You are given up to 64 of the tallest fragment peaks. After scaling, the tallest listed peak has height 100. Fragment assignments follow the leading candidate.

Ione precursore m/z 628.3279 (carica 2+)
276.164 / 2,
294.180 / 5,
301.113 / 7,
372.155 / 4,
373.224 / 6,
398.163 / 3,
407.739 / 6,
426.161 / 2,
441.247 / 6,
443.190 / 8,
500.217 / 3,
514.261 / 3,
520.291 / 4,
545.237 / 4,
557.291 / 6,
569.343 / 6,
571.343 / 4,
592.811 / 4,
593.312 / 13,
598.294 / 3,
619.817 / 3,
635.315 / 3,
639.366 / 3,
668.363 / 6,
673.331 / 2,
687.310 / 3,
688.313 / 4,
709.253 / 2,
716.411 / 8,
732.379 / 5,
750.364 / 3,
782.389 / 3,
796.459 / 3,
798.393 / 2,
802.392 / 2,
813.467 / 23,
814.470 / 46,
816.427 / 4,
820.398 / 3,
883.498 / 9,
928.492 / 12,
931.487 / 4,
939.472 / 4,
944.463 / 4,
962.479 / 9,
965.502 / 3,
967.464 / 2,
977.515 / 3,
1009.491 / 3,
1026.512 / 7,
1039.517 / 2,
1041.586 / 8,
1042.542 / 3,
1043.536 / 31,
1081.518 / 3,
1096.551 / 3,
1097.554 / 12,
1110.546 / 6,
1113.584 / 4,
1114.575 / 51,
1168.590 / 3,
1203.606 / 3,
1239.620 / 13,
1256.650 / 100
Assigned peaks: 294.18 is y2 +FK; 441.25 is y3 +F; 569.34 is y4 +K; 716.41 is y5 +F; 813.47 is y6 +P; 928.49 is y7 +D; 1042.54 is y8 +N; 1113.58 is y9 +A; 557.29 is y9²⁺; 592.81 is y10²⁺ +A; 443.19 is b5; 687.31 is b7 +PF; 962.48 is b9 +KF; 1096.55 is y9-NH3; 426.16 is b5-NH3; 798.39 is b8-NH3; 944.46 is b9-H2O; 619.82 is precursor-NH3²⁺; 301.11 is internal AND; 372.16 is internal AAND; 373.22 is internal PFK; 520.29 is internal PFKF
Rank 1: AAANDPFKFFK
Conf.: almost certain, 99%
Formula: C61H86N14O15 | Monoisotopic mass: 1254.6397 Da | Precursor error: +1.2 ppm | Matched intensity: 25% | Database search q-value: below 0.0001 | Organism: Flavobacterium johnsoniae | Residues the ladder does not order: F10-K11

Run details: Organism(s): Flavobacterium johnsoniae. Proteolytic enzyme: trypsin. Run on timsTOF Pro.